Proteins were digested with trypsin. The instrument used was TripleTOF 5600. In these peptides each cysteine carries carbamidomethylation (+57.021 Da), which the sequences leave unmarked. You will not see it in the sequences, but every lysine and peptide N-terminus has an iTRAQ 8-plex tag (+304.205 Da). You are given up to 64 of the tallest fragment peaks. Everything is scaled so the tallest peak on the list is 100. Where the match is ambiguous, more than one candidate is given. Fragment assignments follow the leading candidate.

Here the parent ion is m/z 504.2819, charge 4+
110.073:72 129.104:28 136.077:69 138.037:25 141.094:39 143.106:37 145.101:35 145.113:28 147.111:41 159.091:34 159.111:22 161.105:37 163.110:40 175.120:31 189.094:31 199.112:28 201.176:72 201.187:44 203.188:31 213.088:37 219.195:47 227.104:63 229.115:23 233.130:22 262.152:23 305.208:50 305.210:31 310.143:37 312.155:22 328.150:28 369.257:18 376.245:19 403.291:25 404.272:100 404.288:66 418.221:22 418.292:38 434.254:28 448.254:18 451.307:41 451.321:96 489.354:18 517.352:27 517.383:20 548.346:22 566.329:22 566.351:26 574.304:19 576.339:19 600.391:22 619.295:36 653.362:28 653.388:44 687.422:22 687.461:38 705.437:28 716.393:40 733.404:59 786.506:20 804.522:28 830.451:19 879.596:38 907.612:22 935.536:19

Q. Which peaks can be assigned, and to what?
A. 404.288 -> b1; 451.321 -> y1; 548.346 -> y2-H2O; 566.351 -> y2; 600.391 -> b3-H2O; 653.388 -> y3; 687.422 -> b4-H2O; 705.437 -> b4; 786.506 -> b5-H2O; 804.522 -> b5; 935.536 -> b6

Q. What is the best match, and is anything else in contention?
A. VITSVMPETVSDK
Certainty: very strong

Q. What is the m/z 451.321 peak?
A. That peak, m/z 451.321, is y1: the last residue (K), charge 1+.

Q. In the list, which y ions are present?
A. y1, y2 and y3.

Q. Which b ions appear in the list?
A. b1, b4, b5 and b6.

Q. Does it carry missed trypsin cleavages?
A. Count: 0.